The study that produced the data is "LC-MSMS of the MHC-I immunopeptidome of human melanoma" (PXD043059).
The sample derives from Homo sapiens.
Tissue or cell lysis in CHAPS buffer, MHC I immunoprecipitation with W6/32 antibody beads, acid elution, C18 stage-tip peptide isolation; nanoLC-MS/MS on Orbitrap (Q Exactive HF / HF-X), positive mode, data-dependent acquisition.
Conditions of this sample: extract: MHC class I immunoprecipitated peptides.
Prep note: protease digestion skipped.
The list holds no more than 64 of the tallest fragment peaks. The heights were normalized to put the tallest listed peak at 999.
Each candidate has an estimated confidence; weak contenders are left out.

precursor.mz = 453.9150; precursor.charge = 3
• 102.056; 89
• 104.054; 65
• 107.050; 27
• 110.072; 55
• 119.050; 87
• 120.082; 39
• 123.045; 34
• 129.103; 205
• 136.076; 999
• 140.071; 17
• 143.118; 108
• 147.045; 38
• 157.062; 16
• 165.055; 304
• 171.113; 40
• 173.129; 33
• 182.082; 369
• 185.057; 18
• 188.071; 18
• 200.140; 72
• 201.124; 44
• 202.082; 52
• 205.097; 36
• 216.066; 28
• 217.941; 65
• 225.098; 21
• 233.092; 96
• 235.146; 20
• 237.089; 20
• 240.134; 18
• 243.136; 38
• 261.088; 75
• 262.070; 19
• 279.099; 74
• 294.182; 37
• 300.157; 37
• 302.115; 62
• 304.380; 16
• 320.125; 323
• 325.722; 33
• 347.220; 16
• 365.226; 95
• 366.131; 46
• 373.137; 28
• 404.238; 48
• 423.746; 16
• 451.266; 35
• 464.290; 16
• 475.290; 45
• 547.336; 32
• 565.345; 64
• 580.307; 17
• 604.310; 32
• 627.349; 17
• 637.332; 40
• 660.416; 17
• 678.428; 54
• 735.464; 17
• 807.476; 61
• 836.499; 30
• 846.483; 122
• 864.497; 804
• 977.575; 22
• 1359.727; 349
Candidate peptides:
1. KVHSLLEGISNY [almost certain, 99%]
Mods: none | Precursor mass error: +2.8 ppm | Intensity explained: 65% | Cleavages seen: 7 of 11 | Measured neutral mass: 1358.723 Da | Stretches of unproven order: K1-H3, S4-L5, S10-N11
Annotation: 182.082 y1 | 365.226 b3 | 565.345 b5 | 678.428 b6 | 807.476 b7 | 404.238 b7²⁺ | 864.497 b8 | 977.575 b9 | 279.099 y2-NH3 | 366.131 y3-NH3 | 347.220 b3-H2O | 547.336 b5-H2O | 660.416 b6-H2O | 846.483 b8-H2O | 423.746 b8-H2O²⁺ | 836.499 a8 | 1359.727 prec | 143.118 internal-GI-CO | 171.113 internal-GI | 173.129 internal-SL-CO | 201.124 internal-SL | 202.082 internal-SN | 225.098 internal-HS | 243.136 internal-LE | 300.157 internal-LEG | 451.266 internal-HSLL | 102.056 immonium E | 110.072 immonium H | 136.076 immonium Y